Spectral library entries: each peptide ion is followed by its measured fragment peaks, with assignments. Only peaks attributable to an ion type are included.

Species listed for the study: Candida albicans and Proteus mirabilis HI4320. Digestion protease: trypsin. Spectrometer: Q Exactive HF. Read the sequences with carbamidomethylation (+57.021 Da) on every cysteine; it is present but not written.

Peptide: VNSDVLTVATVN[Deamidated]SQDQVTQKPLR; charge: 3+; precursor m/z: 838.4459
173.093 110 internal-AT
173.129 381 internal-TV-CO
175.119 220 y1
183.113 87 internal-TV-H2O
184.072 66 internal-NS-H2O
185.056 78 internal-SD-H2O
185.165 72 internal-VL-CO
186.124 81 a2
187.108 73 internal-DV-CO
197.093 174 b2-NH3
197.128 103 internal-LT-H2O
201.123 297 internal-TV
202.082 395 internal-NS
203.067 70 internal-SD
213.160 91 internal-VL
214.119 538 b2
215.103 115 internal-DV
215.140 107 internal-LT
254.150 237 internal-TVA-H2O
272.161 222 internal-TVA
284.125 86 b3-NH3
296.197 270 internal-VLT-H2O
299.099 117 internal-NSD-H2O
301.151 112 b3
302.134 270 internal-SDV
314.208 96 internal-VLT
317.110 450 internal-NSD
373.210 89 internal-TVAT
385.256 999 y3
388.184 87 a4
398.167 175 b4-H2O
399.151 349 b4-NH3
416.177 579 b4
487.251 91 a5
513.352 328 y4
515.247 101 b5
641.410 170 y5
650.355 118 y11++
707.871 148 y12++
711.370 67 b7-H2O
742.458 564 y6
841.527 219 y7
952.556 67 y8-NH3
969.585 365 y8
1084.615 230 y9
1212.671 133 y10
1299.703 263 y11
1397.712 93 y12-NH3
1414.732 601 y12
1513.809 122 y13
1614.847 134 y14
1685.891 100 y15
How sure: confident

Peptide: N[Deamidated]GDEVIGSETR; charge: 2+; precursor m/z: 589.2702
145.061 94 a2
158.092 97 y1-NH3
171.113 161 internal-IG
173.056 260 b2
175.119 383 y1
189.087 473 internal-SE-CO
201.123 155 internal-EV-CO
217.082 798 internal-SE
229.119 75 internal-EV
245.077 258 internal-DE
259.140 108 y2-NH3
270.072 71 b3-H2O
276.167 440 y2
288.083 466 b3
344.144 83 internal-DEV
389.128 93 a4
399.115 123 b4-H2O
417.125 227 b4
488.196 89 a5
492.243 84 y4
516.193 72 b5
532.236 71 y5-NH3
549.263 815 y5
662.347 999 y6
761.415 297 y7
890.462 90 y8
How sure: confident

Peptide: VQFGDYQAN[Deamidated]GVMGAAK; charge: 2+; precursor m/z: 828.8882
120.081 573 imm(F)
129.102 258 y1-H2O
130.086 168 y1-NH3
136.075 457 imm(Y)
147.113 230 y1
200.140 139 a2
205.096 106 internal-FG
211.107 449 b2-NH3
218.150 224 y2
228.134 999 b2
260.104 106 internal-MGA
276.134 103 internal-QF
289.186 136 y3
292.130 83 internal-YQ
320.123 342 internal-FGD
331.141 101 internal-MGAA
346.209 438 y4
477.248 470 y5
633.334 617 y7
748.366 519 y8
819.402 518 y9
930.427 87 y10-NH3
How sure: confident

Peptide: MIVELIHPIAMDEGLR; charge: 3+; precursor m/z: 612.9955
175.119 102 y1
183.148 78 internal-PI-CO
185.165 97 internal-IV-CO
201.124 75 internal-VE-CO
211.145 72 internal-PI
213.159 52 internal-IV
217.137 999 a2
229.117 277 internal-VE
235.118 90 internal-HP
243.134 72 internal-EL
245.132 185 b2
251.151 95 internal-IH
342.202 326 internal-IVE
345.225 117 y3
364.234 105 internal-LIH
455.282 65 internal-IVEL
474.266 322 y4
528.248 55 internal-PIAMD
791.373 155 y7
904.446 55 y8
1001.506 535 y9
1138.565 89 y10
How sure: confident